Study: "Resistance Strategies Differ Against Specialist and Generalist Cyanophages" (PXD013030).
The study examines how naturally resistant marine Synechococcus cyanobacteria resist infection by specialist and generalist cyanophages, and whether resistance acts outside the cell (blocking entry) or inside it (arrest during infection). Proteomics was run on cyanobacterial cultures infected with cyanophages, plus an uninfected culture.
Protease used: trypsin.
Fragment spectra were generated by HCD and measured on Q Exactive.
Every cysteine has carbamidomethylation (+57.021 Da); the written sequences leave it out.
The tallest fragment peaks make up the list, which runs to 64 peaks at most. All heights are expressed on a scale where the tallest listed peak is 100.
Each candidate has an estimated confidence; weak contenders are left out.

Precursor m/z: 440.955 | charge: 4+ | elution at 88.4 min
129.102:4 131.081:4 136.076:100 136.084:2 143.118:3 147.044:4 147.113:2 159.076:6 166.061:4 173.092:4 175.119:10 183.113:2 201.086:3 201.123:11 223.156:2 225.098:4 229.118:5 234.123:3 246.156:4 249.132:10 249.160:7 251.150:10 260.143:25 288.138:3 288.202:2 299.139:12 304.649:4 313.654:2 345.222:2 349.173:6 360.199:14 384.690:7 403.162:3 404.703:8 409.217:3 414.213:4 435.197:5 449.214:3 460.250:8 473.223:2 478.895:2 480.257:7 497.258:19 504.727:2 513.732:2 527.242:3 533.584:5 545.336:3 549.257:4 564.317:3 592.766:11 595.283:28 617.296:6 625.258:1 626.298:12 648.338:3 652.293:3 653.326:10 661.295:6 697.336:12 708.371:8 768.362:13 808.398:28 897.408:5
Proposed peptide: YYLHSAEEAAEHNAR (confidence 99%)
Molecular formula: C76H109N23O26
Calculated monoisotopic mass: 1759.7914 Da
Matched intensity: 57%
Backbone bonds with an ion: 13 of 14
Observed mass: 1759.791 Da
Fragment assignments: 136.076 [Y immonium] | 497.258 [y_4] | 360.199 [y_3] | 626.298 [y_5] | 299.139 [a_2] | 697.336 [y_6] | 592.766 [y_11 2+] | 175.119 [y_1] | 249.132 [y_4 2+] | 251.150 [int(LH)] | 384.690 [y_7 2+] | 159.076 [int(SA)] | 661.295 [y_12 2+] | 349.173 [y_6 2+] | 897.408 [y_8] | 225.098 [int(HS)] | 246.156 [y_2] | 414.213 [int(YLH)] | 304.649 [y_5-H2O 2+] | 131.081 [int(SA-CO)] | 173.092 [int(AE-CO)] | 549.257 [y_10 2+] | 201.086 [int(AE)] | 449.214 [y_8 2+] | 409.217 [int(LHSA)] | 652.293 [y_12-H2O 2+] | 513.732 [y_9 2+] | 504.727 [y_9-H2O 2+] | 223.156 [int(LH-CO)] | 313.654 [y_5 2+] | 478.895 [y_13 3+]